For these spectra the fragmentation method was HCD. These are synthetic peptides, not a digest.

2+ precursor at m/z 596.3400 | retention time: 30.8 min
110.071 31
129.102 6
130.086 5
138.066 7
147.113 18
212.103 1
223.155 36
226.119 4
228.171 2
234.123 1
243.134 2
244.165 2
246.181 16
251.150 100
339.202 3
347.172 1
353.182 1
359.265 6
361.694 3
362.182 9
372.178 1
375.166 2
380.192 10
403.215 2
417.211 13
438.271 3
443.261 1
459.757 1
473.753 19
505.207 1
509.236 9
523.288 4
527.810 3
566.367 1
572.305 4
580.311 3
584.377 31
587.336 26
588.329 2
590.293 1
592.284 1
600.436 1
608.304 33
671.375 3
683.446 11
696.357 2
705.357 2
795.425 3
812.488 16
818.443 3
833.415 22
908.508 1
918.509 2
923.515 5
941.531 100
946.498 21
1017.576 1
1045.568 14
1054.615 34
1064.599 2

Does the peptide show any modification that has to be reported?
No modifications to list.

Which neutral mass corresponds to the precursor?
1190.665 Da, i.e. (m/z − 1.00728) × 2.

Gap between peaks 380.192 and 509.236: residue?
The distance between the peaks is 129.044, which fits the residue mass of glutamate (E), 129.043.

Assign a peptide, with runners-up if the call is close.
* HLEEVPQLVK (0.99)

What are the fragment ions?
y1 = 147.113; y2 = 246.181; y3 = 359.265; y5 = 584.377; y6 = 683.446; y7 = 812.488; y8 = 941.531; y9 = 1054.615; y9++ = 527.810; b2 = 251.150; b3 = 380.192; b4 = 509.236; b5 = 608.304; b6 = 705.357; b6++ = 353.182; b7 = 833.415; b7++ = 417.211; b8 = 946.498; b8++ = 473.753; b9 = 1045.568; b9++ = 523.288; y1-H2O = 129.102; y1-NH3 = 130.086; y2-H2O = 228.171; y8-H2O = 923.515; b3-H2O = 362.182; b5-H2O = 590.293; a2 = 223.155; a5 = 580.311; a8 = 918.509; a9 = 1017.576; parent-H2O++ = 587.336; internal-PQ = 226.119; internal-LE = 243.134; internal-PQL = 339.202; internal-LEE = 372.178; internal-VPQL = 438.271; Imm-H = 110.071

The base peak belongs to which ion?
At m/z 251.150: b2, corresponding to the first 2 residues (HL), charge 1+.

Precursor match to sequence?
From the calculated m/z, 596.3402, an error of -0.4 ppm follows.

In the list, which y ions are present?
y1, y2, y3, y5, y6, y7, y8 and y9.

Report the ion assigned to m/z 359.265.
m/z: 359.265 | Ion: y3 | Description: the last 3 residues (LVK), charge 1+